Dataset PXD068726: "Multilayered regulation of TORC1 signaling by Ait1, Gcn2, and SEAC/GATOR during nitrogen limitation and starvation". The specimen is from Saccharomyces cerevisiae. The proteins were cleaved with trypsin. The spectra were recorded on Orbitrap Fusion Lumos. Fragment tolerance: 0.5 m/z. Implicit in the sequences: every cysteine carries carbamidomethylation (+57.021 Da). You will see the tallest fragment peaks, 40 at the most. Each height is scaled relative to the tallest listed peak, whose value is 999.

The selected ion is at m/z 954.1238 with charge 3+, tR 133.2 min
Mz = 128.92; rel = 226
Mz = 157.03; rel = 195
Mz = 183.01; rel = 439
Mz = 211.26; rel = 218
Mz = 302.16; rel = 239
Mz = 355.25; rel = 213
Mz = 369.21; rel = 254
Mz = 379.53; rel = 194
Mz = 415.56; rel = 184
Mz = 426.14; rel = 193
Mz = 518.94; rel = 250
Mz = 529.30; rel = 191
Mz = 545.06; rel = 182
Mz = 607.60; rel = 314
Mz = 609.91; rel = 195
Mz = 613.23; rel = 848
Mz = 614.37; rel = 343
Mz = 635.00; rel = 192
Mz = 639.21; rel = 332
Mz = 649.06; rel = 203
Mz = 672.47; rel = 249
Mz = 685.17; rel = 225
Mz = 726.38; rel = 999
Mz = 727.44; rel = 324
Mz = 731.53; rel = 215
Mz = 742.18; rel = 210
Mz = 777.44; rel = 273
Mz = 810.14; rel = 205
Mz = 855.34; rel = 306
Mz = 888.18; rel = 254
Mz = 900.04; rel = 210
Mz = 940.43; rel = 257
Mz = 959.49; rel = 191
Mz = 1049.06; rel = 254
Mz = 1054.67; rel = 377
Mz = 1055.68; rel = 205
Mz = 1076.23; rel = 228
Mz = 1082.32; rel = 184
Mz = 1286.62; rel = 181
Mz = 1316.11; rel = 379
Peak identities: y1-H2O = 157.03; y5 = 613.23; y5 iso1 = 614.37; y6 = 726.38; y6 iso1 = 727.44; b16-H3PO4²⁺ = 855.34; b8 = 888.18; y8 = 940.43; y9 = 1054.67; y9 iso1 = 1055.68; b23²⁺ = 1286.62
Match: SEDGNNDRM(ox)SPLPS(ph)PLNTILPINNR, 40% / S(ph)EDGNNDRM(ox)SPLPSPLNTILPINNR, 25% / SEDGNNDRM(ox)S(ph)PLPSPLNTILPINNR, 20%
Positional isomers that this scan does not fully resolve.
Source protein: Spindle pole body component SPC42 (SPC42, P36094); Species: Saccharomyces cerevisiae; Observed mass: 2859.350 Da